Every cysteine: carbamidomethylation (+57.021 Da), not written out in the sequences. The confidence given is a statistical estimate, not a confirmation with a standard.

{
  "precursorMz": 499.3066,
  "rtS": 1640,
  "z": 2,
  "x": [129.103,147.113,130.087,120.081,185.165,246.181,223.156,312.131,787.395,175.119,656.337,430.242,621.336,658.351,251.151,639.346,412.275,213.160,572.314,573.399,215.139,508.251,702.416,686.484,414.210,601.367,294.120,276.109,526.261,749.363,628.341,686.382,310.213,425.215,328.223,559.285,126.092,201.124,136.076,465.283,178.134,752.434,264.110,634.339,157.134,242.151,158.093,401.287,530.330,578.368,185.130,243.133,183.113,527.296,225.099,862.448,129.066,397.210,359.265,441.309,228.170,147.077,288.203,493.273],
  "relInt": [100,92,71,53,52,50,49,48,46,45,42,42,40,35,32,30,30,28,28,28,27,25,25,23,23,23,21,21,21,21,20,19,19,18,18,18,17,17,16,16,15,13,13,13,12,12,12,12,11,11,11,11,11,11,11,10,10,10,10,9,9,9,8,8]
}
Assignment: SSHITLIVK (confidence 0.99)
Modified residues: none; Monoisotopic mass: 996.5968 Da; Cleavages seen: 7 of 8; Order taken from the database: none
Peaks accounted for: y1 +K (147.113) | y2 +V (246.181) | y3 +I (359.265) | y5 +TL (573.399) | y6 +I (686.484) | y7²⁺ +H (412.275) | b3 +SSH (312.131) | b4 +I (425.215) | b5 +T (526.261) | b6 +L (639.346) | b7 +I (752.434) | y1-H2O (129.103) | y1-NH3 (130.087) | y2-H2O (228.170) | b3-H2O (294.120) | b5-H2O (508.251) | b6-H2O (621.336) | a2 (147.077) | int. ITL-H2O (310.213) | int. ITL (328.223) | int. ITLI (441.309) | int. HITL (465.283)

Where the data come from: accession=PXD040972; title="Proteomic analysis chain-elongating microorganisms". Sample details: organism: Clostridium kluyveri-dominated enrichment culture; material: cell pellet; medium: mineral medium. Proteins were proteolysed with trypsin. The spectra come from Q Exactive, and fragmentation was by HCD.